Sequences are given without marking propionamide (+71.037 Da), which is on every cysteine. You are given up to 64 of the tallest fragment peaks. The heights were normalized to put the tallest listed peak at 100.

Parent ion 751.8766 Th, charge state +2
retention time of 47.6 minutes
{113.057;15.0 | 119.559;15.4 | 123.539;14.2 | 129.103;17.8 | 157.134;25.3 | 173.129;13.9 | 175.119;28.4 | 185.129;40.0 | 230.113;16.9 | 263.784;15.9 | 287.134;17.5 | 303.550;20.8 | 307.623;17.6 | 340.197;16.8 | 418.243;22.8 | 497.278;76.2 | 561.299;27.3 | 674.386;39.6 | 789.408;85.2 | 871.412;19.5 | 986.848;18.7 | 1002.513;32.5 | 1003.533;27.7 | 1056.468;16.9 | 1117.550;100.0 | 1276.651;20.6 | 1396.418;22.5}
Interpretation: AGTGVDNVDLE[+14.0157]AATR 0.90
Mods: methylation on E11
Chemical formula: C61H103N19O25
Precursor error: +0.9 ppm
Bond coverage: 9 of 14
Taxon: Bos taurus
Order not shown by the fragments: A1-T3, N7-V8, A12-T14
Ions assigned:
175.119: y1
230.113: b3
287.134: b4
418.243: y4
561.299: y5
674.386: y6
789.408: y7
1002.513: y9
1117.550: y10

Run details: The material is from Bos taurus. The sample: strain: German Holstein; material: kidney cortex and medulla; medium: total mixed ration, 15% crude protein. The enzyme used for digestion was trypsin. Spectra from Q Exactive HF.